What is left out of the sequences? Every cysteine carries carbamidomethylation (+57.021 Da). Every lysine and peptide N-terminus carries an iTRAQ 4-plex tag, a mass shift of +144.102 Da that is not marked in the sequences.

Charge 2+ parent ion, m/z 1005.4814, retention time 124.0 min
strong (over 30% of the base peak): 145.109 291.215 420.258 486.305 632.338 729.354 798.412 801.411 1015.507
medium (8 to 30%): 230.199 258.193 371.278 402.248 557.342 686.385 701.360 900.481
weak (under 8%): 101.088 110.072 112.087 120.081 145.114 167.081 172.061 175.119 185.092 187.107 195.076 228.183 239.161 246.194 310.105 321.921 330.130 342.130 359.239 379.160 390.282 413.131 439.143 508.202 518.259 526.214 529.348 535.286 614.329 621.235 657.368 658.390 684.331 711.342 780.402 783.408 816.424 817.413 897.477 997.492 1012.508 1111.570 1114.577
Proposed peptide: LLDAEDVDVPS(ph)PDEK (firm, 99%)
Modifications: phosphorylation on S11; Chemical formula: C78[13C]6H137N18[15N]2O34P; Mass error: -0.2 ppm; Matched intensity: 75%; Bonds covered: 13 of 14; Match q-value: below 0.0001; Source protein: Microtubule-actin cross-linking factor 1, isoforms 1/2/3/4 (Macf1, Q9QXZ0); Position in protein: 270-284; Observed mass: 2008.948 Da
Fragment matches:
145.11	tag ion
230.20	a1
258.19	b1
291.22	y1
330.13	int DVD
342.13	int PDE
371.28	b2
402.25	y2-H2O
420.26	y2
486.31	b3
518.26	y3-NH3
529.35	a4
535.29	y3
557.34	b4
614.33	y4-H2O
632.34	y4
658.39	a5
686.39	b5
701.36	y5-H3PO4
783.41	b6-H2O
798.41	y6-H3PO4
801.41	b6
897.48	y7-H3PO4
900.48	b7
997.49	b8-H2O
1012.51	y8-H3PO4
1015.51	b8
1111.57	y9-H3PO4
1114.58	b9

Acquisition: Organism of origin: Mus musculus. Conditions of this sample: material: primary astrocytes; extract: singly phosphorylated peptides; fraction: 2. The peptides come from proteins digested with trypsin. Note that the instrument was Q Exactive.